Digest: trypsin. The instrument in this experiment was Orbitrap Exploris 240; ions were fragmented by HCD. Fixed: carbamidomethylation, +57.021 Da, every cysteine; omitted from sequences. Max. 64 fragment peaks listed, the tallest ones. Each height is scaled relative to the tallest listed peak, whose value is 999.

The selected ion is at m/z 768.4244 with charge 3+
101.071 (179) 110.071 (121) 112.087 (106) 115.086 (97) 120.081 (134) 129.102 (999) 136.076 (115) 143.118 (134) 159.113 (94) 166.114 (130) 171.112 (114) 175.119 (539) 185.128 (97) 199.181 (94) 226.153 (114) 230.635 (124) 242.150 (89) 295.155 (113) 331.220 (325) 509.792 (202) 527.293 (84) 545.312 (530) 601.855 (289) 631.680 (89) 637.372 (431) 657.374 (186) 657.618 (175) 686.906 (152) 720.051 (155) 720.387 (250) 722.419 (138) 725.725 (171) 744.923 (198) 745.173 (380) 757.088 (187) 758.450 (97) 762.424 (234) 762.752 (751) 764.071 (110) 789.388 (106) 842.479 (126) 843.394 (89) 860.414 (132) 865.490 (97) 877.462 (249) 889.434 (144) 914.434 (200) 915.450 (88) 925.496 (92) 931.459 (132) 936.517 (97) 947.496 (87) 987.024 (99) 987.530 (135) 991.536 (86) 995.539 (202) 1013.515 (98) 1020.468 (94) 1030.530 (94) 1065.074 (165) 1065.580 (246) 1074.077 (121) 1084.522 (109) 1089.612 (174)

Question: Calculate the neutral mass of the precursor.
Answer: 2302.251 Da = 3 × (m/z − 1.00728).

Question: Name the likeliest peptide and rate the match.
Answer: KPPARPSAAAAAIAVAAAEEERR [almost certain]

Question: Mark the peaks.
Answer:
- Imm-R-17, 112.087
- AV-28 internal, 143.118
- y(2)^2+, 166.114
- AV internal, 171.112
- y(1), 175.119
- AI internal, 185.128
- b(2), 226.153
- y(3)^2+, 230.635
- AVA internal, 242.150
- y(4)^2+, 295.155
- y(2), 331.220
- b(11)^2+, 509.792
- b(12)^2+, 545.312
- b(13)^2+, 601.855
- b(14)^2+, 637.372
- b(15)^2+, 686.906
- b(16)^2+, 722.419
- y(22)^3+, 725.725
- parent-18^3+, 762.424
- parent-17^3+, 762.752
- y(6), 789.388
- y(7)-17, 843.394
- y(7), 860.414
- y(18)^2+, 877.462
- y(8)-17, 914.434
- y(8), 931.459
- b(21)^2+, 987.024
- b(21)^2+ isotope, 987.530
- y(9), 1030.530
- b(22)^2+, 1065.074
- b(22)^2+ isotope, 1065.580
- b(12), 1089.612